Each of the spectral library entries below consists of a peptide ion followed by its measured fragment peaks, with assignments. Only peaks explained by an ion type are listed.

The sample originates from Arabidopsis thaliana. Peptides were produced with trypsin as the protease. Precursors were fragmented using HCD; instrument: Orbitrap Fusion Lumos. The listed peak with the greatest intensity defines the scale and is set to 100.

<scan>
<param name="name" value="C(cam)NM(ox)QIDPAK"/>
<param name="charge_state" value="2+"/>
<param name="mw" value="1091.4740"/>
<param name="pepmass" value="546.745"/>
<Mz>129.102 315.203 147.113 430.230 422.116 133.043 218.150 275.081 130.086 543.314 818.410 754.409 550.175 258.055 778.286 671.373 504.212 405.091 533.151 654.345 538.235 761.263</Mz>
<y>100 83 34 21 15 15 14 14 12 12 12 11 10 9 8 8 8 7 7 6 6 6</y>
<ann>"y1-H2O+" "y3+" "y1+" "y4+" "b3+" "a1+" "y2+" "b2+" "y1-NH3+" "y5+" "y7+" "y7-CH4SO+" "b4+" "b2-NH3+" "b6+" "y6+" "M(ox)QID internal" "b3-NH3+" "b4-NH3+" "y6-NH3+" "p-NH3++" "b6-NH3+"</ann>
</scan>
Confidence in the match: confident, 99%

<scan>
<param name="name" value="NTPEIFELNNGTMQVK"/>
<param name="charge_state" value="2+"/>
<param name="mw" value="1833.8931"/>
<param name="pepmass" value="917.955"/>
<Mz>227.103 1280.635 340.188 891.439 1004.523 1133.566 199.108 188.103 216.098 777.394 663.353 1393.720 1620.817 616.301 505.282 1619.810 246.182 147.113 374.241 1263.612 810.916 277.120 487.256 810.409 356.230 442.195 357.216 1116.545 874.413 229.155 606.330 390.203 1115.552 209.092 425.170 537.269 987.495 1376.686 424.185 1522.757 684.338 260.106 729.380 555.282 328.152 295.141 760.362 261.160</Mz>
<y>100 48 46 33 30 28 28 21 17 16 15 14 12 12 12 9 9 9 8 8 8 8 7 7 7 7 7 7 7 6 6 6 6 6 6 6 5 5 5 5 4 4 4 4 4 4 4 3</y>
<ann>"PE internal" "y11+" "PEI internal" "y8+" "y9+" "y10+" "TP internal" "a2+" "b2+" "y7+" "y6+" "y12+" "y14+ M+1" "PEIFE internal" "y4+" "y14+" "y2+" "y1+" "y3+" "y11-NH3+" "y14++ M+1" "FE internal" "PEIF internal" "y14++" "y3-H2O+" "b4+" "y3-NH3+" "y10-NH3+" "y8-NH3+" "y2-NH3+" "y5+" "EIF internal" "y10-H2O+" "PE-H2O internal" "b4-NH3+" "b5-H2O+" "y9-NH3+" "y12-NH3+" "b4-H2O+" "y13+" "b6-H2O+" "MQ internal" "PEIFEL internal" "b5+" "TPE internal" "b3-H2O+" "y7-NH3+" "IF internal"</ann>
</scan>
Confidence in the match: confident, 99%

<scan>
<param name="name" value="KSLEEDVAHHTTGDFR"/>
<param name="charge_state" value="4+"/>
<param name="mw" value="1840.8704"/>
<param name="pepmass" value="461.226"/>
<Mz>322.187 702.329 833.389 696.331 175.118 521.247 485.729 494.234 458.260 595.283 685.307 417.198 628.296 684.316 570.782 757.339</Mz>
<y>100 39 35 29 28 25 23 23 15 15 14 14 13 11 10 10</y>
<ann>"y2+" "b6+" "y7+" "y6+" "y1+" "y9++" "y8++" "y4+" "b4+" "y5+" "b6-NH3+" "y7++" "y11++" "b6-H2O+" "y10++" "y13++"</ann>
</scan>
Confidence in the match: confident, 99%